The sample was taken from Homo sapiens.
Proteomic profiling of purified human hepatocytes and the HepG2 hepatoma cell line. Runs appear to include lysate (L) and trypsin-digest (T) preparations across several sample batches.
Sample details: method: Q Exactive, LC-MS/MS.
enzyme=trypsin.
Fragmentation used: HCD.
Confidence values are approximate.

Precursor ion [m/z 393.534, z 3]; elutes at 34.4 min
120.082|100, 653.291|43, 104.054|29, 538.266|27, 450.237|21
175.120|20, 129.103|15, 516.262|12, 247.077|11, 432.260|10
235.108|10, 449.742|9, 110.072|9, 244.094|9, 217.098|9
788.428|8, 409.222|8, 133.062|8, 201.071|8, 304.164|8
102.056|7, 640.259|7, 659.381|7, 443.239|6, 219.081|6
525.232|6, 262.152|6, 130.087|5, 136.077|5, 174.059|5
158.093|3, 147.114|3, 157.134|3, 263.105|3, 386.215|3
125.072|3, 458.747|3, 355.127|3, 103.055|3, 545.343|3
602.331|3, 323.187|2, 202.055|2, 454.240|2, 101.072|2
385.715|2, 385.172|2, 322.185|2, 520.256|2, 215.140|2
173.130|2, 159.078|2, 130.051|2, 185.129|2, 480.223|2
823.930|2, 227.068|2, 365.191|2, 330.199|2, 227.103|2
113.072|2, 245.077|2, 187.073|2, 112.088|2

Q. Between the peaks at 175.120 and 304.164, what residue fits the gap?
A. Delta = 129.044; match: glutamate (E) (residue mass 129.043).

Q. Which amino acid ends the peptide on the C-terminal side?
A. Arginine [R].

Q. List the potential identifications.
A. FDQENIKER - confident

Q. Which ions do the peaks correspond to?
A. [(175.120, "y1"), (304.164, "y2"), (432.260, "y3"), (545.343, "y4"), (330.199, "y5^2"), (788.428, "y6"), (458.747, "y7^2"), (516.262, "y8^2"), (263.105, "b2"), (158.093, "y1-17"), (385.715, "y6-18^2"), (449.742, "y7-18^2"), (450.237, "y7-17^2"), (235.108, "a2"), (244.094, "int DQ"), (101.072, "immonium Q"), (102.056, "immonium E"), (112.088, "immonium R-17"), (120.082, "immonium F")]

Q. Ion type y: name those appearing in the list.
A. y1, y2, y3, y4, y5, y6, y7 and y8.

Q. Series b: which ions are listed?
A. b2.

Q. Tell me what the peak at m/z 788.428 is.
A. m/z 788.428 = y6; the last 6 residues (ENIKER), charge 1+.